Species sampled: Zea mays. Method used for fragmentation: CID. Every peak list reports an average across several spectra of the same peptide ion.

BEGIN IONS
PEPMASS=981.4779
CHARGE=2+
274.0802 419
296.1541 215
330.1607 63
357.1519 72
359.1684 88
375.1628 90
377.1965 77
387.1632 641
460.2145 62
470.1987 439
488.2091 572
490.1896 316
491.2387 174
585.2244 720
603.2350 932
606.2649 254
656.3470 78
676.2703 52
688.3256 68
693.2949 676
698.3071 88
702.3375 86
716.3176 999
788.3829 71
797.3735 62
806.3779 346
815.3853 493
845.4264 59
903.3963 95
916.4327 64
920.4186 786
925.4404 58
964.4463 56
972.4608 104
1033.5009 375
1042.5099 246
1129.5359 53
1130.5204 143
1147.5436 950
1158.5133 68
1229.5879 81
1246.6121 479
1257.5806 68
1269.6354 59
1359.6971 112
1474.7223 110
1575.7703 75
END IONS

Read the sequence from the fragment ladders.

Taking the precursor at m/z 981.4779 with its charge of 2+, we get a neutral mass of 1960.941 Da.

Starting from water plus a proton (19.018), the y series reads from the C-terminus:
y 377.1965: +358.1787 = unidentified residues
y 491.2387: +114.0422 = N
y 606.2649: +115.0262 = D
y 693.2949: +87.0300 = S
y 806.3779: +113.0830 = L/I
y 920.4186: +114.0407 = N
y 1033.5009: +113.0823 = L/I
y 1147.5436: +114.0427 = N
y 1246.6121: +99.0685 = V
y 1359.6971: +113.0850 = L/I
y 1474.7223: +115.0252 = D
y 1575.7703: +101.0480 = T
Intact peptide (MH+) less the final y ion: 386.18 = unidentified residues

In the b series, reading runs from the N-terminus and begins at a proton (1.007):
b 274.0802: +273.0729 = unidentified residues
b 387.1632: +113.0830 = L/I
b 488.2091: +101.0459 = T
b 603.2350: +115.0259 = D
b 716.3176: +113.0826 = L/I
b 815.3853: +99.0677 = V
b 1042.5099: +227.1246 = possibly A + R, or L/I + N, or Q + V
b 1269.6354: +227.1255 = possibly A + R, or L/I + N, or Q + V

Reading, N- to C-terminus: [gap 273.0729]LTDLVNLNLSDN[gap 358.1787] (unresolved stretches are given as masses). Read L as L or I.

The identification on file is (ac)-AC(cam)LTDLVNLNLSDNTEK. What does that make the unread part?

The gap of 273.0729 is (ac)-AC(cam), calculated 273.078.
The gap of 358.1787 is TEK, calculated 358.185.
Its calculated mass is 1960.941 Da, and the precursor gives 1960.941.

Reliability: 0.99
Annotated peaks:
377.20	y3
491.24	y4
606.26	y5
693.29	y6
806.38	y7
920.42	y8
1033.50	y9
1147.54	y10
1246.61	y11
1359.70	y12
1474.72	y13
1575.77	y14
788.38	y14^2+
274.08	b2
387.16	b3
488.21	b4
603.24	b5
716.32	b6
815.39	b7
1042.51	b9
1269.64	b11
676.27	y6-NH3
903.40	y8-NH3
1129.54	y10-H2O
1130.52	y10-NH3
1229.59	y11-NH3
916.43	y16-NH3^2+
470.20	b4-H2O
585.22	b5-H2O
698.31	b6-H2O
797.37	b7-H2O
359.17	a3
460.21	a4
688.33	a6
972.46	prec-H2O^2+
330.16	LTD internal
357.15	C(cam)LT-H2O internal
375.16	C(cam)LT internal
490.19	C(cam)LTD internal